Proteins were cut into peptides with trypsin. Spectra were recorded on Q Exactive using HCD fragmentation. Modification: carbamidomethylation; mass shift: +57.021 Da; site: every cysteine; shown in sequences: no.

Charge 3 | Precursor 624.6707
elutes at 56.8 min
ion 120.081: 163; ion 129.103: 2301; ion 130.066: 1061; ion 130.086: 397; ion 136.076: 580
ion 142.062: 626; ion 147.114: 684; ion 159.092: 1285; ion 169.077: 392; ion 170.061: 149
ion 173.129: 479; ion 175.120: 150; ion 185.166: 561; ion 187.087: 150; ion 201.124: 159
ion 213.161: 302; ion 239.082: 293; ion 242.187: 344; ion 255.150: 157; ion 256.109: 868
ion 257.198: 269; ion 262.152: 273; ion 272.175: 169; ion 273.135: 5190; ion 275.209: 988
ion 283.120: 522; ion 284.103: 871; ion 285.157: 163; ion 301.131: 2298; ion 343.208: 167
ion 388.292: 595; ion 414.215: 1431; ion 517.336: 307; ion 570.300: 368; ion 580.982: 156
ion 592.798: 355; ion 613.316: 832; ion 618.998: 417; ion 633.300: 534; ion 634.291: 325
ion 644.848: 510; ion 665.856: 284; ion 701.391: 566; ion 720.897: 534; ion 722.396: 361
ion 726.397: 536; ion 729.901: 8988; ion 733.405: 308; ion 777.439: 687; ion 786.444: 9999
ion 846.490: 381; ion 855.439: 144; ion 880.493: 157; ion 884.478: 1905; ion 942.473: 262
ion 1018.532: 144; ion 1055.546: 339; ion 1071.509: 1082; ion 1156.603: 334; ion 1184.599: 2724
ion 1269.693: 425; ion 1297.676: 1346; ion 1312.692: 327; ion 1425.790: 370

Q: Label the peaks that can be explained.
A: 147.114 y1 +K; 275.209 y2 +K; 388.292 y3 +I; 517.336 y4 +E; 733.405 y6 +SE; 846.490 y7 +L; 644.848 y11^2; 701.391 y12^2 +L; 729.901 y13^2 +G; 786.444 y14^2 +L; 301.131 b2 +NW; 414.215 b3 +L; 570.300 b10^2; 129.103 y1-H2O; 130.086 y1-NH3; 257.198 y2-H2O; 720.897 y13-H2O^2; 777.439 y14-H2O^2; 283.120 b2-H2O; 284.103 b2-NH3; 273.135 a2; 618.998 precursor-NH3^3; 173.129 int. LS-CO; 201.124 int. LS; 242.187 int. IK; 285.157 int. GLN; 159.092 imm(W)

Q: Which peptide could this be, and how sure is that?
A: NWLGLNRGDLSEEIKK
How sure: 0.99